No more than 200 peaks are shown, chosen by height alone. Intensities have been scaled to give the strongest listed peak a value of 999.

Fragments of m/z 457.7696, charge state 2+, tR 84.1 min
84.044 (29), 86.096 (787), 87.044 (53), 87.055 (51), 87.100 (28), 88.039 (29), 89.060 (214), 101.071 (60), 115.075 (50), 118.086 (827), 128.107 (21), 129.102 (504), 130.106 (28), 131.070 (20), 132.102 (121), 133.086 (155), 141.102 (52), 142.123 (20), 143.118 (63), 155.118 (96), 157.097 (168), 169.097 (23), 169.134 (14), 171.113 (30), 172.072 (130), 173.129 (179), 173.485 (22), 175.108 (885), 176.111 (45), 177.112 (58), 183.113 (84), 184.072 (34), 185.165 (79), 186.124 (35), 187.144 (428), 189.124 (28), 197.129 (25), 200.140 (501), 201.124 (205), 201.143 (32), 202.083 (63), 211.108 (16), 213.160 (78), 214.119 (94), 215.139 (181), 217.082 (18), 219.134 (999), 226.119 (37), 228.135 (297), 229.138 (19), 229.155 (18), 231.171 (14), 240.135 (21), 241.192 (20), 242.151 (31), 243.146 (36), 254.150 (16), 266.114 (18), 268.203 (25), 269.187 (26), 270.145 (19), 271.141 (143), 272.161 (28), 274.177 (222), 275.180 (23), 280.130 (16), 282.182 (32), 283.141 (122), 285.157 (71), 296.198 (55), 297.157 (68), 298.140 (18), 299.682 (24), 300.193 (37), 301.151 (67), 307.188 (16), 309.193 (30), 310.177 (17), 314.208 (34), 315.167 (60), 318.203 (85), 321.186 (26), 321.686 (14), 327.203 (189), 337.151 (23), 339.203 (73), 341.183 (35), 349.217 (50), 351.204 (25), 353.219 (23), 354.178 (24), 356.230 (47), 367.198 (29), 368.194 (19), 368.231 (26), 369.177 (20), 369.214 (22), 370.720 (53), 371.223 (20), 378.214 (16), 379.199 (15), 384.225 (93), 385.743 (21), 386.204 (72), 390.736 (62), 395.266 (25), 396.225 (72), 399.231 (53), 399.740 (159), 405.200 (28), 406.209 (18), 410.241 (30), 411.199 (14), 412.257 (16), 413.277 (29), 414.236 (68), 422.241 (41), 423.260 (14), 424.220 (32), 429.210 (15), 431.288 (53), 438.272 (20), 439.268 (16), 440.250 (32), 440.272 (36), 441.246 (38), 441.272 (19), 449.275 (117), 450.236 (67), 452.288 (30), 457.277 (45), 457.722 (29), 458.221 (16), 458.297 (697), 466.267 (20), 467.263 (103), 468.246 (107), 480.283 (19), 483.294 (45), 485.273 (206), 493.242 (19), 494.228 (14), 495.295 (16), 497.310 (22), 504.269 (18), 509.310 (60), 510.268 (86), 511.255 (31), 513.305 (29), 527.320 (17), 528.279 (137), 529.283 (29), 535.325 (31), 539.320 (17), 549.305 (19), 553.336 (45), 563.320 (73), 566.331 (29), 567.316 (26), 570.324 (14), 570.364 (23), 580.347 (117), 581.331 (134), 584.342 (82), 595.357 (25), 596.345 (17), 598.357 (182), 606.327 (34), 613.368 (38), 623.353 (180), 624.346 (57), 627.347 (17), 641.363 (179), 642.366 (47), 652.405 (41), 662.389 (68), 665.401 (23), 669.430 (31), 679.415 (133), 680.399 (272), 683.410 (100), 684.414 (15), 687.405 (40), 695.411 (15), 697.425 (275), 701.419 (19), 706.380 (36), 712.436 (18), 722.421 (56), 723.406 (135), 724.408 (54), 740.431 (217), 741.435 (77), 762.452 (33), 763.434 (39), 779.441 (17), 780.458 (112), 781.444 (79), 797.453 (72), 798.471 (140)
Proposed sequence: NIVNSIVGV, probability 99%
Modifications: none; Share of listed intensity explained: 36%; Protein: Solute carrier family 38 member 10 (SLC38A10, Q9HBR0); Location: 14-22; Taxon: Homo sapiens; Neutral mass: 913.525 Da; Stretches of unproven order: N1-I2
Peak identities: 86.096 [imm(L/I)]; 87.055 [a1]; 87.100 [imm(L/I) isotope]; 118.086 [y1]; 157.097 [y2-H2O]; 175.108 [y2]; 176.111 [y2 isotope]; 200.140 [a2]; 201.143 [a2 isotope]; 211.108 [b2-NH3]; 228.135 [b2]; 229.138 [b2 isotope]; 274.177 [y3]; 275.180 [y3 isotope]; 282.182 [internal SIV-H2O]; 283.141 [internal VNS-H2O]; 297.157 [internal NSI-H2O]; 300.193 [internal SIV]; 301.151 [internal VNS]; 309.193 [b3-H2O]; 310.177 [b3-NH3]; 315.167 [internal NSI]; 327.203 [b3]; 414.236 [internal IVNS]; 424.220 [b4-NH3]; 441.246 [b4]; 510.268 [b5-H2O]; 511.255 [b5-NH3]; 528.279 [b5]; 529.283 [b5 isotope]; 570.324 [y6-H2O]; 613.368 [a6]; 623.353 [b6-H2O]; 641.363 [b6]; 642.366 [b6 isotope]; 687.405 [y7]; 712.436 [a7]; 722.421 [b7-H2O]; 723.406 [b7-NH3]; 724.408 [b7-NH3 isotope]; 740.431 [b7]; 741.435 [b7 isotope]; 779.441 [b8-H2O]; 797.453 [b8]
Further peaks fit a co-eluting peptide: TLGNVLVTV (2+, m/z 458.28): 215.139 [b2]; 219.134 [y2]; 272.161 [b3]; 318.203 [y3]; 386.204 [b4]; 431.288 [y4]; 485.273 [b5]; 598.357 [b6]; 697.425 [b7]; 701.419 [y7]; 798.471 [b8]

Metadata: Derived from Homo sapiens. Recorded for this sample: run type: fraction series; strain: SK-N-MC expressing HLA-A*02:01; material: cells; health: Ewing sarcoma; treatment: interferon gamma; dose: 100 IU/mL; time: 24 h; extract: HLA class I peptides (bb7.2 immunoprecipitation); fraction: 4. Protease treatment was omitted before the peptides were measured. Data were collected with HCD fragmentation on Orbitrap Fusion.